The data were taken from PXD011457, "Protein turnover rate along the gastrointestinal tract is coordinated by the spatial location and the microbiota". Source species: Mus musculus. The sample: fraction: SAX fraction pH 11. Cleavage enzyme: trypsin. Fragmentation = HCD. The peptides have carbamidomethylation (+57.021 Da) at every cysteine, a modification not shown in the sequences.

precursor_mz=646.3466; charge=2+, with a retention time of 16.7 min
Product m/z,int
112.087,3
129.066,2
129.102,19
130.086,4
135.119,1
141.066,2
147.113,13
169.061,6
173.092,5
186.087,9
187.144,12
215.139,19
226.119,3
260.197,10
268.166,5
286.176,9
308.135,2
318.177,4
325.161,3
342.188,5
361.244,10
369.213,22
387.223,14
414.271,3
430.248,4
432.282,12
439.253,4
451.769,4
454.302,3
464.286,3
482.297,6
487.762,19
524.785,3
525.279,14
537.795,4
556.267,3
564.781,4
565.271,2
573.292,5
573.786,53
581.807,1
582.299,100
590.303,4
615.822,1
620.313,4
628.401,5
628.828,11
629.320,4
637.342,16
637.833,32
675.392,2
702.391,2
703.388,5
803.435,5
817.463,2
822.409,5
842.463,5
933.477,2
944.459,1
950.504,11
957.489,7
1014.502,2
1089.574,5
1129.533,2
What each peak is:
mz,ion
147.113,y1 +K
318.177,y3 +GN
702.391,y6 +LRD
803.435,y7 +T
950.504,y8 +F
186.087,b2 +GQ
342.188,b3 +R
590.303,b5 +FT
703.388,b6 +L
430.248,b7++ +R
487.762,b8++ +D
573.292,b10++ +GN
129.102,y1-H2O
130.086,y1-NH3
933.477,y8-NH3
1089.574,y9-NH3
169.061,b2-NH3
325.161,b3-NH3
842.463,b7-NH3
957.489,b8-NH3
1014.502,b9-NH3
564.781,b10-NH3++
675.392,a6
637.342,precursor-H2O++
637.833,precursor-NH3++
112.087,immonium R-NH3
Match: GQRFTLRDGNK - very high
Molecular formula: C54H90N20O17
Precursor mass error: -0.5 ppm
Intensity explained: 35%
Cleavages seen: 8 of 10
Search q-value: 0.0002
Source protein: Elongation factor Tu, mitochondrial (Tufm, Q8BFR5)
Taxon: Mus musculus
Residues whose order the peaks leave open: G1-Q2, G9-N10